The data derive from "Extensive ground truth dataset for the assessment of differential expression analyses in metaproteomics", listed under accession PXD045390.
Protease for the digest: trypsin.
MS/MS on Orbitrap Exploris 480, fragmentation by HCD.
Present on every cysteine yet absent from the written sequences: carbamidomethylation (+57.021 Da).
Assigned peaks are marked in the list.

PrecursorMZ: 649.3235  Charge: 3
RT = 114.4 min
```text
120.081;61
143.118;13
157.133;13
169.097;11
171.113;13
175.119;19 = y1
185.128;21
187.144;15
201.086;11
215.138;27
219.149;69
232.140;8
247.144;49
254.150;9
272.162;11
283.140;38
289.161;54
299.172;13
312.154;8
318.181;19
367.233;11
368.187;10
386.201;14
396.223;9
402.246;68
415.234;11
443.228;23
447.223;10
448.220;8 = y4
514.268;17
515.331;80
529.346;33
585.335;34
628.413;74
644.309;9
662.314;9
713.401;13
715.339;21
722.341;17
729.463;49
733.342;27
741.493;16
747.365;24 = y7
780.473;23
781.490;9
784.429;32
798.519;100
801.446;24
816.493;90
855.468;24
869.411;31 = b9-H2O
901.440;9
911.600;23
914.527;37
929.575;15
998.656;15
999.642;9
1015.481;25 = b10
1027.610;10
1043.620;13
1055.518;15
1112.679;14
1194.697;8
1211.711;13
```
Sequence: MGATDALNLQAIGLEADSR
Confidence in the match: 60%
Measured neutral mass: 1944.949 Da
Probable co-eluting peptide: FVAEGGTAPANLSTLIIGGR, charge 3, m/z 648.69; its peaks: 232.140 y2 | 247.144 b2 | 289.161 y3 | 318.181 b3 | 402.246 y4 | 447.223 b4 | 515.331 y5 | 628.413 y6 | 662.314 b7 | 729.463 y7 | 816.493 y8 | 901.440 b10 | 929.575 y9 | 1043.620 y10 | 1211.711 y12